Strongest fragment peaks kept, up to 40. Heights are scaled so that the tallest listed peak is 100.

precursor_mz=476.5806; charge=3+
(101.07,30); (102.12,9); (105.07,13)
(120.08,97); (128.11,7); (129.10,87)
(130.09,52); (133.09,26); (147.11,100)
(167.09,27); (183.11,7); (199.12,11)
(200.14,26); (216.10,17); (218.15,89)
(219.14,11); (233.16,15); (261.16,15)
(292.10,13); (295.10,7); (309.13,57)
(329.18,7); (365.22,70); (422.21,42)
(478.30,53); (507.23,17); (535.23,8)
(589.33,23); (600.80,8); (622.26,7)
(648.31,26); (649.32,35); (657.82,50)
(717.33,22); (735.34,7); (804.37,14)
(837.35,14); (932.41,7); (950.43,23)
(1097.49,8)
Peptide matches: {"LNH(cam)PESSQLFAK": "very likely"}
PTMs: carbamidomethylation on H3 | Monoisotopic mass: 1426.7205 Da | Protein match: Peroxisome proliferator-activated receptor gamma (PPARG, P37231) | Residues: 451-462 | Protein's organism: Homo sapiens | Measured neutral mass: 1426.720 Da | Order taken from the database: P4-E5, S7-Q8
Matched peaks: 101.07 (Imm-Q), 120.08 (Imm-F), 129.10 (y1-H2O), 130.09 (y1-NH3), 147.11 (y1), 183.11 (y3++), 200.14 (a2), 216.10 (internal SQ), 218.15 (y2), 233.16 (internal LF-CO), 261.16 (internal LF), 329.18 (internal SQL), 365.22 (y3), 422.21 (b3), 478.30 (y4), 535.23 (internal NH(cam)PE), 589.33 (y5-NH3), 600.80 (y10++), 648.31 (b5), 649.32 (y11-NH3++), 657.82 (y11++), 717.33 (b6-H2O), 735.34 (b6), 804.37 (b7-H2O), 932.41 (b8-H2O), 950.43 (b8)

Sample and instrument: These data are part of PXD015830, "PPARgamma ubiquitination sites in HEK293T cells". Taxonomy: Homo sapiens. Experimental condition: strain: HEK293T. Protein digestion was performed with trypsin. Tandem mass spectra were obtained on Q Exactive.